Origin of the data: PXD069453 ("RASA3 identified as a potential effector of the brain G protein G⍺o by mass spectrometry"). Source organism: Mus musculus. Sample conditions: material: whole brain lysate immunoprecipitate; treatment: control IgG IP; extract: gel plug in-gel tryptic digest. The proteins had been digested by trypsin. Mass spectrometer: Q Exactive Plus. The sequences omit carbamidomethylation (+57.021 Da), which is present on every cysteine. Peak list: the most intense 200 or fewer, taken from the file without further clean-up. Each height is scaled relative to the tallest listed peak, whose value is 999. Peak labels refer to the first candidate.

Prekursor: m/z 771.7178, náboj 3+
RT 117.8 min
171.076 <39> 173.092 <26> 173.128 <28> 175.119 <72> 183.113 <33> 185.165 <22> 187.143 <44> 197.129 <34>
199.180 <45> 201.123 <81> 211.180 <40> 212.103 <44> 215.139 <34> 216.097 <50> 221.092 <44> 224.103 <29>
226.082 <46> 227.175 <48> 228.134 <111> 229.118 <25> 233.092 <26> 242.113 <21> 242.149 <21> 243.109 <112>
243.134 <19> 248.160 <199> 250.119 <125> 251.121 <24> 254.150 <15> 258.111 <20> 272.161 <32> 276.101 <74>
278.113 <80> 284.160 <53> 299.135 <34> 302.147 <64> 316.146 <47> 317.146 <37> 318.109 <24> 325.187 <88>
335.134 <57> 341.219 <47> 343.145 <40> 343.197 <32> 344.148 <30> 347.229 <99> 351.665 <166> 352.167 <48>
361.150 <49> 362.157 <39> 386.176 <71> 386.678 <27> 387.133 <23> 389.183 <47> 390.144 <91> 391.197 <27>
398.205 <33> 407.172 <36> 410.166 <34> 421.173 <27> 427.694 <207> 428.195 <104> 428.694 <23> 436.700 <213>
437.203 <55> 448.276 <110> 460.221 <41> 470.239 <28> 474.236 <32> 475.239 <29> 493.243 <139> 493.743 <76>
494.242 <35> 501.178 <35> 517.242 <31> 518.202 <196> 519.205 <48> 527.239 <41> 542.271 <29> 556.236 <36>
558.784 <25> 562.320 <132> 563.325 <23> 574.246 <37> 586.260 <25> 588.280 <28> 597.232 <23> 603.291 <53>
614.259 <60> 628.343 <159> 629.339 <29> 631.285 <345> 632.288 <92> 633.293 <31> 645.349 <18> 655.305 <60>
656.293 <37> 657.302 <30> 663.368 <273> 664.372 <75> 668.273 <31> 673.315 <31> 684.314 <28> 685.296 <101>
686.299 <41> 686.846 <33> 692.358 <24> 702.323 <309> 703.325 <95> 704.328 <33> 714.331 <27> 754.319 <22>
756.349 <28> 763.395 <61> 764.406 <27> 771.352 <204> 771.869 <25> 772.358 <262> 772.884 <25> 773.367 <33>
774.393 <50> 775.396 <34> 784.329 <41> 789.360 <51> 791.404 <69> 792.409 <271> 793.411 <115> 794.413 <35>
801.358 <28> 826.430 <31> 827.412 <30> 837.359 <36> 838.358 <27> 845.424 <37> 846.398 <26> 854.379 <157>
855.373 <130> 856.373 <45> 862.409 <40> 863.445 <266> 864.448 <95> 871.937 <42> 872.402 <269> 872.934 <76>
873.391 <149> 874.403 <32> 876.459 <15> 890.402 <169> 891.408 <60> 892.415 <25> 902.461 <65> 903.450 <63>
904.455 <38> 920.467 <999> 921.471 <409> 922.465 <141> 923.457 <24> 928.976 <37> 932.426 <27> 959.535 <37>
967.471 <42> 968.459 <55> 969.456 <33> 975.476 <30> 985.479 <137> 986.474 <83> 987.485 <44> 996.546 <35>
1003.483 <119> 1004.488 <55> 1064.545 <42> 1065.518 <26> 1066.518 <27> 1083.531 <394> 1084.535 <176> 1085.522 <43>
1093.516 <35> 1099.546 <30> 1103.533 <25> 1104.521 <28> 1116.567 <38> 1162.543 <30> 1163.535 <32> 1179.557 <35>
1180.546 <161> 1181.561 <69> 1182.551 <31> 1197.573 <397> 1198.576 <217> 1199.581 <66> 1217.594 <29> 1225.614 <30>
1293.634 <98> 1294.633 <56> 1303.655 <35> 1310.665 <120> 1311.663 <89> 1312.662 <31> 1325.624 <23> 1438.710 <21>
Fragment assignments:
y2 +TK: 248.160
y3 +V: 347.229
y4 +T: 448.276
y5 +N: 562.320
y6 +T: 663.368
y7 +E: 792.409
y8 +A: 863.445
y9 +G: 920.467
y10 +Y: 1083.531
y10^2: 542.271
y11 +N: 1197.573
y12 +L: 1310.665
b2 +NQ: 243.109
b3 +M(+15.99): 390.144
b4 +Q: 518.202
b5 +I: 631.285
b6 +A: 702.323
b7 +S: 789.360
b8 +T: 890.402
b9 +L: 1003.483
b10 +L: 1116.567
y7-18: 774.393
y9-18: 902.461
y10-18: 1065.518
y11-18: 1179.557
y11-17: 1180.546
y12-17: 1293.634
b2-17: 226.082
b4-17: 501.178
b5-17: 614.259
b6-18: 684.314
b6-17: 685.296
b9-18: 985.479
b10-17: 1099.546
a5: 603.291
a8: 862.409
TV-28 internal: 173.128
TV-18 internal: 183.113
TL-28 internal: 187.143
TL-18 internal: 197.129
LL-28 internal: 199.180
TV internal: 201.123
TL internal: 215.139
TN internal: 216.097
YG internal: 221.092
LL internal: 227.175
LN internal: 228.134
QI internal: 242.149
NY-28 internal: 250.119
IAS-18 internal: 254.150
GAE internal: 258.111
IAS internal: 272.161
QM(+15.99) internal: 276.101
NY internal: 278.113
TNT-18 internal: 299.135
TNT internal: 317.146
NYG internal: 335.134
LLN internal: 341.219
M(+15.99)QI internal: 389.183
LNY internal: 391.197
YGAE internal: 421.173
M(+15.99)QIA internal: 460.221
QM(+15.99)QI internal: 517.242
NY-28 internal iso1: 251.121
b4 iso1: 519.205
y5 iso1: 563.325
b5 iso1: 632.288
b5 iso2: 633.293
y6 iso1: 664.372
b6-17 iso1: 686.299
b6 iso1: 703.325
b6 iso2: 704.328
y7-18 iso1: 775.396
y7 iso1: 793.411
y7 iso2: 794.413
y8 iso1: 864.448
b8 iso1: 891.408
b8 iso2: 892.415
y9 iso1: 921.471
b9-18 iso1: 986.474
b9-18 iso2: 987.485
b9 iso1: 1004.488
y10-18 iso1: 1066.518
y10 iso1: 1084.535
y11 iso1: 1198.576
y11 iso2: 1199.581
y12-17 iso1: 1294.633
y12 iso1: 1311.663
y12 iso2: 1312.662
Candidate sequences: {"NQM(+15.99)QIASTLLNYGAETNTVTK": "99%"}
Mods: oxidation on M3 | Intensity explained: 61% | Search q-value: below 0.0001 | Protein: Ankyrin-2 (Ank2, Q8C8R3) | Residues: 640-660 | Species: Mus musculus | Precursor neutral mass: 2312.132 Da | Order not shown by the fragments: N1-Q2, T20-K21